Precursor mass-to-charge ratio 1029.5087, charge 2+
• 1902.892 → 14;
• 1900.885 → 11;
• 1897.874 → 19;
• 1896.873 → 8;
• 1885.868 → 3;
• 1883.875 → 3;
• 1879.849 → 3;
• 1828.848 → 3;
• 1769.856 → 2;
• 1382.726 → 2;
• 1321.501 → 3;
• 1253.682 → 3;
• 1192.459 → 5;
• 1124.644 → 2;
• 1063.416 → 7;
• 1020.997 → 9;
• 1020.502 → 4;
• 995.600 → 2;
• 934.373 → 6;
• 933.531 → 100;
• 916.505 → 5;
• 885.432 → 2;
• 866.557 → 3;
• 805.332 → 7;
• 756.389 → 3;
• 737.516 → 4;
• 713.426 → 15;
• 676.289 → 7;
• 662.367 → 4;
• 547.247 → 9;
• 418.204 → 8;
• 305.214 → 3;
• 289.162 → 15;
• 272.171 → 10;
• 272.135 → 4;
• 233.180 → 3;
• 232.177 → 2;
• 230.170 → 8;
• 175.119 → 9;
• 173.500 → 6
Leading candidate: (+304.21)-K(+304.21)EEEEEEEENR
Confidence in the match: 99%
Mods: a TMTpro tag on the N-terminus and a TMTpro tag on K1 | Monoisotopic mass: 2057.0046 Da | Mass error: -0.9 ppm | Explained intensity: 35% | Bond coverage: 10 of 10 | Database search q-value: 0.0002 | Residues whose order the peaks leave open: none
Peak assignments: {"y1": 175.119, "y2-NH3": 272.135, "y2": 289.162, "cleaved tag": 305.214, "y3": 418.204, "y4": 547.247, "y5": 676.289, "b1": 737.516, "b7++": 756.389, "y6": 805.332, "b2": 866.557, "b9++": 885.432, "y7": 934.373, "b3": 995.600, "parent-H2O++": 1020.502, "parent-NH3++": 1020.997, "y8": 1063.416, "b4": 1124.644, "y9": 1192.459, "b5": 1253.682, "y10": 1321.501, "b6": 1382.726, "b9": 1769.856}

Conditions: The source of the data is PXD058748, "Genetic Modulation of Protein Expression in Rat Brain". The sample was prepared from Rattus norvegicus. Sample details: material: whole brain. Peptides were generated by digestion with trypsin. MS instrument: Orbitrap Fusion | fragmentation: HCD.